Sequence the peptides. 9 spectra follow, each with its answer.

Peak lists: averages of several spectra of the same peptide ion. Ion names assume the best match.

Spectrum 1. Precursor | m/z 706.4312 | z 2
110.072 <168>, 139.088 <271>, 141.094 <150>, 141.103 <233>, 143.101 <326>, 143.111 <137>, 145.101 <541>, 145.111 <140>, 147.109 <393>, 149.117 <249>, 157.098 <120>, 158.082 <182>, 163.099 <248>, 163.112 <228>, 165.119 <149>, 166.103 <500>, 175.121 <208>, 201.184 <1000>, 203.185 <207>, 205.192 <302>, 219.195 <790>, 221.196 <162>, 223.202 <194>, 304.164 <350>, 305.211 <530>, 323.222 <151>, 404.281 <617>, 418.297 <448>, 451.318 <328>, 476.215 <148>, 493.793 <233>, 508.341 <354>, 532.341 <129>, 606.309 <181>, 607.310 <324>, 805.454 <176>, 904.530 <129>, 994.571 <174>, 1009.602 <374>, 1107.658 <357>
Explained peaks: [(451.318, "y1 +K[iTRAQ8plex]"), (508.341, "y2 +G"), (994.571, "y6"), (418.297, "b1 +[iTRAQ8plex]-I"), (532.341, "b2 +N"), (805.454, "b4 +C[Carbamidomethyl]L"), (904.530, "b5 +V"), (305.211, "whole tag")]
Best match: [iTRAQ8plex]-INC[Carbamidomethyl]LVGK[iTRAQ8plex] (confidence 90%)
Modifications: an iTRAQ 8-plex tag on the N-terminus, carbamidomethylation on C3 and an iTRAQ 8-plex tag on K7 | Molecular formula: C48[13C]14H110N16[15N]2O16S | Backbone bonds with an ion: 5 of 6

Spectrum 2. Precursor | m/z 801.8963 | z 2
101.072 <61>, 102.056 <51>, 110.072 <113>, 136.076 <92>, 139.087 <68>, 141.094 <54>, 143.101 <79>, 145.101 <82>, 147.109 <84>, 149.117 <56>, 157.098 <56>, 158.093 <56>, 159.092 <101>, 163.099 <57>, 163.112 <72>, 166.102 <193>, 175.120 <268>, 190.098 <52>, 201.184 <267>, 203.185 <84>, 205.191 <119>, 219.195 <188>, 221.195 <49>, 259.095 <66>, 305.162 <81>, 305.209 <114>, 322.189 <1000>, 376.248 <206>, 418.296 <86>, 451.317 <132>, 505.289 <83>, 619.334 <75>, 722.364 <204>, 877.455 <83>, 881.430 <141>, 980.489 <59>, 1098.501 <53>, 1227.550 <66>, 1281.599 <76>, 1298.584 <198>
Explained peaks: [(175.120, "y1 +R"), (322.189, "y2 +F"), (722.364, "y5 +VWD"), (1098.501, "y8 +NFD"), (1227.550, "y9 +E"), (376.248, "b1 +[iTRAQ8plex]-A"), (505.289, "b2 +E"), (619.334, "b3 +N"), (881.430, "b5 +FD"), (980.489, "b6 +V"), (1281.599, "b8 +WD"), (158.093, "y1-NH3"), (305.162, "y2-NH3"), (102.056, "Imm-E"), (159.092, "Imm-W"), (305.209, "whole tag")]
Best match: [iTRAQ8plex]-AENFDVWDFR (confidence 99%)
Modifications: an iTRAQ 8-plex tag on the N-terminus | Molecular formula: C67[13C]7H103N18[15N]O21 | Backbone bonds with an ion: 7 of 9

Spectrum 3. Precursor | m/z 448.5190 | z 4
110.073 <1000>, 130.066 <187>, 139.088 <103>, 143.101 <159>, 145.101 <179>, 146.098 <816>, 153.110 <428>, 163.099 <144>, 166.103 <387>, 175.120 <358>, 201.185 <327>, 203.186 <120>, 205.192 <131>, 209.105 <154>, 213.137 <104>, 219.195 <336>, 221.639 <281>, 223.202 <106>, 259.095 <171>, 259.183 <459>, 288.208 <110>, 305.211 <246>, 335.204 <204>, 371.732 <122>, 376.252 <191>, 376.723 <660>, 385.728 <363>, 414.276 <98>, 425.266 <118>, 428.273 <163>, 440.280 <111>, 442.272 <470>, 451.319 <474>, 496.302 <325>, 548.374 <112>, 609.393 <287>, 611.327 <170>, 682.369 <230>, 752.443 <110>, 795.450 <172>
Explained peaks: [(175.120, "y1 +R"), (288.208, "y2 +I"), (425.266, "y3 +H"), (213.137, "y3++"), (496.302, "y4 +A"), (166.103, "y4+++"), (611.327, "y5 +D"), (682.369, "y6 +A"), (795.450, "y7 +L"), (442.272, "b1 +[iTRAQ8plex]-H"), (221.639, "b1++"), (335.204, "b4++ +LGG"), (385.728, "b5++ +T"), (752.443, "b12++"), (376.723, "b5-H2O++"), (414.276, "a1"), (209.105, "internal-AH"), (110.073, "Imm-H"), (305.211, "whole tag")]
Best match: [iTRAQ8plex]-HLGGTIILADAHIR (confidence 99%)
Modifications: an iTRAQ 8-plex tag on the N-terminus | Molecular formula: C73[13C]7H135N24[15N]O21 | Backbone bonds with an ion: 10 of 13

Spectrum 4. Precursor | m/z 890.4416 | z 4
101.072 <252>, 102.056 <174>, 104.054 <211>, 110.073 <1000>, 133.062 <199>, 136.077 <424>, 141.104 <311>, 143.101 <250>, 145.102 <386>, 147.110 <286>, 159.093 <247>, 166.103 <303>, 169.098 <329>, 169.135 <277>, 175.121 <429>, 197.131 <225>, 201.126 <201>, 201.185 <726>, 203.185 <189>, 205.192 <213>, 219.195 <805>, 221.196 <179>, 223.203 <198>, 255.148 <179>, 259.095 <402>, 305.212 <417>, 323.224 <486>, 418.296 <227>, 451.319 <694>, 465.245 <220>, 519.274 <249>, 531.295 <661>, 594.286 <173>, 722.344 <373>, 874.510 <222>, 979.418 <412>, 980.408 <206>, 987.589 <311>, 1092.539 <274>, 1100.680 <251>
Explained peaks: [(175.121, "y1 +R"), (519.274, "y4 +C[Carbamidomethyl]LA"), (979.418, "y8"), (465.245, "b1 +[iTRAQ8plex]-C[Carbamidomethyl]"), (594.286, "b2 +E"), (722.344, "b3 +Q"), (101.072, "Imm-Q"), (102.056, "Imm-E"), (104.054, "Imm-M"), (110.073, "Imm-H"), (305.212, "whole tag"), (980.408, "y8 iso1")]
Best match: [iTRAQ8plex]-C[Carbamidomethyl]EQLGLSLLNFHPGSHLMQISEEDC[Carbamidomethyl]LAR (confidence 90%)
Modifications: an iTRAQ 8-plex tag on the N-terminus, carbamidomethylation on C1 and carbamidomethylation on C25 | Molecular formula: C145[13C]7H244N43[15N]O48S3 | Backbone bonds with an ion: 6 of 27

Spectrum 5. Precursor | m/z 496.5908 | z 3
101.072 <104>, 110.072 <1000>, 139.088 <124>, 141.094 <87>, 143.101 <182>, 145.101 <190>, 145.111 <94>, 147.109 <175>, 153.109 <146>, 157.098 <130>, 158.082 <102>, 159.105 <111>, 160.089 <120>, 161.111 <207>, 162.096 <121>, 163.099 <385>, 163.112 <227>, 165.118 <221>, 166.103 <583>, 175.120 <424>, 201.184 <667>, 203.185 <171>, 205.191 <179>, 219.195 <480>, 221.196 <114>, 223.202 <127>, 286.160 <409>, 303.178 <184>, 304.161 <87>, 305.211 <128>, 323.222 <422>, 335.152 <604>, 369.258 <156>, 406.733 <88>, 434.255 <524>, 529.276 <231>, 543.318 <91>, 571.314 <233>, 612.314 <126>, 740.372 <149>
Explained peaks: [(175.120, "y1 +R"), (303.178, "y2 +Q"), (529.276, "y4 +PE"), (434.255, "b1 +[iTRAQ8plex]-E"), (571.314, "b2 +H"), (286.160, "b2++"), (406.733, "b4++ +LQ"), (612.314, "y5-CH4SO"), (740.372, "y6-CH4SO"), (543.318, "a2"), (101.072, "Imm-Q"), (110.072, "Imm-H"), (305.211, "whole tag")]
Best match: [iTRAQ8plex]-EHLQM[Oxidation]PEQR (confidence 99%)
Modifications: an iTRAQ 8-plex tag on the N-terminus and oxidation on M5 | Molecular formula: C55[13C]7H102N19[15N]O20S | Backbone bonds with an ion: 6 of 8

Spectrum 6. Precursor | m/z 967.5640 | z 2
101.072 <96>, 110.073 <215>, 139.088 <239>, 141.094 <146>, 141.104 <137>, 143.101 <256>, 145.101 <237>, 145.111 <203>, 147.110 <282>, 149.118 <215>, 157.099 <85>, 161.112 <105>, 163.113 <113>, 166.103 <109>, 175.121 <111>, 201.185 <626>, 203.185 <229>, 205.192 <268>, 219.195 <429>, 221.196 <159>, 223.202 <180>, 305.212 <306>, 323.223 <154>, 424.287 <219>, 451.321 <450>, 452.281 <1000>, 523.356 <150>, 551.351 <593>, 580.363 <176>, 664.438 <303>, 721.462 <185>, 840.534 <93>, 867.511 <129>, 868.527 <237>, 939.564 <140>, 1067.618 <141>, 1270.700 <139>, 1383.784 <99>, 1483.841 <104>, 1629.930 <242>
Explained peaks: [(451.321, "y1 +K[iTRAQ8plex]"), (580.363, "y2 +E"), (867.511, "y5 +STV"), (1270.700, "y9"), (1383.784, "y10 +L"), (452.281, "b1 +[iTRAQ8plex]-F"), (551.351, "b2 +V"), (664.438, "b3 +L"), (721.462, "b4 +G"), (868.527, "b5 +F"), (939.564, "b6 +A"), (1067.618, "b7 +Q"), (424.287, "a1"), (523.356, "a2"), (840.534, "a5"), (101.072, "Imm-Q"), (305.212, "whole tag")]
Best match: [iTRAQ8plex]-FVLGFAQSTVEK[iTRAQ8plex] (confidence 99%)
Modifications: an iTRAQ 8-plex tag on the N-terminus and an iTRAQ 8-plex tag on K12 | Molecular formula: C76[13C]14H144N20[15N]2O24 | Backbone bonds with an ion: 9 of 11

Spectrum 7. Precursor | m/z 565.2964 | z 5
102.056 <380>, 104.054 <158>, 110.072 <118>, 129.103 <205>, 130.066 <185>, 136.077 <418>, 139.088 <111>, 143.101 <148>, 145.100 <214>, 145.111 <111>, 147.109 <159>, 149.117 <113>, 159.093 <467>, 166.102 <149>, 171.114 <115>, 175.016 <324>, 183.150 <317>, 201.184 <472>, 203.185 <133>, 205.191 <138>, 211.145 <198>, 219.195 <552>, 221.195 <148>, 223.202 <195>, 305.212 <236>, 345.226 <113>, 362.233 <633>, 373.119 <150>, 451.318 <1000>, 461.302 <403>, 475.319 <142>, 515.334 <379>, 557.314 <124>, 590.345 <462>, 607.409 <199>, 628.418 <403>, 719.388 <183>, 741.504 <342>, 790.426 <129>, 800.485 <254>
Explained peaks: [(451.318, "y1 +K[iTRAQ8plex]"), (607.409, "y3 +GV"), (362.233, "b1 +[iTRAQ8plex]-G"), (461.302, "b2 +V"), (590.345, "b3 +E"), (800.485, "b5 +PI"), (102.056, "Imm-E"), (104.054, "Imm-M"), (136.077, "Imm-Y"), (159.093, "Imm-W"), (305.212, "whole tag")]
Best match: [iTRAQ8plex]-GVEPIYETMPGWSESTFGVK[iTRAQ8plex] (confidence 90%)
Modifications: an iTRAQ 8-plex tag on the N-terminus and an iTRAQ 8-plex tag on K20 | Molecular formula: C115[13C]14H196N28[15N]2O38S | Backbone bonds with an ion: 6 of 19

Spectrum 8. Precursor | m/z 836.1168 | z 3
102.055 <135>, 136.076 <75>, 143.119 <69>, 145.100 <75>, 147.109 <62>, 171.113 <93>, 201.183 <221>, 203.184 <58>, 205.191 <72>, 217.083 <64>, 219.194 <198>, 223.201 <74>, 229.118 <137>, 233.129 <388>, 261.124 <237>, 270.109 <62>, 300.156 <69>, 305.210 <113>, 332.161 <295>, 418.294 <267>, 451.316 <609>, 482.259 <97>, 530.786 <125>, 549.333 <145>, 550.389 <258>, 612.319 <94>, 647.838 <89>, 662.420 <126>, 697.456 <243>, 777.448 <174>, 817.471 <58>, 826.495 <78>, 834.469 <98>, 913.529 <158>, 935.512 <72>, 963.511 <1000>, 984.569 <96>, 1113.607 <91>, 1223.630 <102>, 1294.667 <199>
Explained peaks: [(451.316, "y1 +K[iTRAQ8plex]"), (550.389, "y2 +V"), (697.456, "y3 +F"), (826.495, "y4 +E"), (913.529, "y5 +S"), (984.569, "y6 +A"), (1113.607, "y7 +E"), (418.294, "b1 +[iTRAQ8plex]-I"), (549.333, "b2 +M"), (662.420, "b3 +L"), (777.448, "b4 +D"), (834.469, "b5 +G"), (963.511, "b6 +E"), (1223.630, "b8 +PY"), (1294.667, "b9 +A"), (935.512, "a6"), (143.119, "internal-AV-CO"), (171.113, "internal-AV"), (217.083, "internal-SE"), (229.118, "internal-LD"), (233.129, "internal-PY-CO"), (261.124, "internal-PY"), (300.156, "internal-AVE"), (332.161, "internal-PYA"), (102.055, "Imm-E"), (136.076, "Imm-Y"), (305.210, "whole tag")]
Best match: [iTRAQ8plex]-IMLDGEPYAVEASEFVK[iTRAQ8plex] (confidence 99%)
Modifications: an iTRAQ 8-plex tag on the N-terminus and an iTRAQ 8-plex tag on K17 | Molecular formula: C100[13C]14H180N24[15N]2O34S | Backbone bonds with an ion: 15 of 16

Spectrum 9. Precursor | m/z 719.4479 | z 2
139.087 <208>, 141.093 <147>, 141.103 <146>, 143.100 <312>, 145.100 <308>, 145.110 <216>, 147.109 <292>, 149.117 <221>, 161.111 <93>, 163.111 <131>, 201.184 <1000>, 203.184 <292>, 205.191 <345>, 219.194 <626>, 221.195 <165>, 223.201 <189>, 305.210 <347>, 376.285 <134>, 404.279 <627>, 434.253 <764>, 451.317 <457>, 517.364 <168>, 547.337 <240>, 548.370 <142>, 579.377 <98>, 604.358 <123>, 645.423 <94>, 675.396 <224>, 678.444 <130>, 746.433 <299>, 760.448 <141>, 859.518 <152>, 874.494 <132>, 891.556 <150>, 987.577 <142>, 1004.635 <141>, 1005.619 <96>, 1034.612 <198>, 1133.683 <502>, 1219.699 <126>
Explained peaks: [(451.317, "y1 +K[iTRAQ8plex]"), (579.377, "y2 +Q"), (891.556, "y6"), (1004.635, "y7 +I"), (434.253, "b1 +[iTRAQ8plex]-E"), (547.337, "b2 +I"), (604.358, "b3 +G"), (675.396, "b4 +A"), (746.433, "b5 +A"), (859.518, "b6 +I"), (987.577, "b7 +Q"), (305.210, "whole tag")]
Best match: [iTRAQ8plex]-EIGAAIQK[iTRAQ8plex] (confidence 99%)
Modifications: an iTRAQ 8-plex tag on the N-terminus and an iTRAQ 8-plex tag on K8 | Molecular formula: C50[13C]14H112N16[15N]2O18 | Backbone bonds with an ion: 7 of 7

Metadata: The origin of the sample is Escherichia coli. Fragmentation technique: HCD.